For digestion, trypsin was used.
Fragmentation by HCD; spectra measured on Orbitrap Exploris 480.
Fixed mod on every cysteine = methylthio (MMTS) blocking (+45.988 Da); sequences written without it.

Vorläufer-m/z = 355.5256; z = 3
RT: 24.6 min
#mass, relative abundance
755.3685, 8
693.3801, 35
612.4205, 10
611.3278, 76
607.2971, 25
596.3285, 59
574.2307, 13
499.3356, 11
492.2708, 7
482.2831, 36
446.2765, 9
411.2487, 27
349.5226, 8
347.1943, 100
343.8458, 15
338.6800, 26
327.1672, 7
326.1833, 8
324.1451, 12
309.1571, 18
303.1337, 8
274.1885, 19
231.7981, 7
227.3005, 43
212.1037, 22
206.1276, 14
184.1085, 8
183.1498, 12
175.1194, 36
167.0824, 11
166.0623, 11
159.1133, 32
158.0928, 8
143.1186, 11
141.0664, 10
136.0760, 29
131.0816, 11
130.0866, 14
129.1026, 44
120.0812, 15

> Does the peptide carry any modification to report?
None to report.

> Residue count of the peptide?
10 amino acid residues.

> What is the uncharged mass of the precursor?
The m/z less the proton mass (1.00728), all multiplied by 3, is 1063.555 Da.

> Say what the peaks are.
- 158.0928: a(2)+
- 175.1194: y(1)+
- 184.1085: int. PN-CO
- 206.1276: y(3)++
- 212.1037: int. PN
- 274.1885: y(2)+
- 338.6800: y(6)-NH3++
- 347.1943: y(6)++
- 349.5226: p-H2O+++
- 411.2487: y(3)+
- 482.2831: y(4)+
- 596.3285: y(5)+
- 693.3801: y(6)+

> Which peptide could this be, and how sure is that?
QGSVPNAHVR
Reliability: 99%

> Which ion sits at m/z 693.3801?
What appears at m/z 693.3801 is y(6)+, namely the last 6 residues (PNAHVR), charge 1+.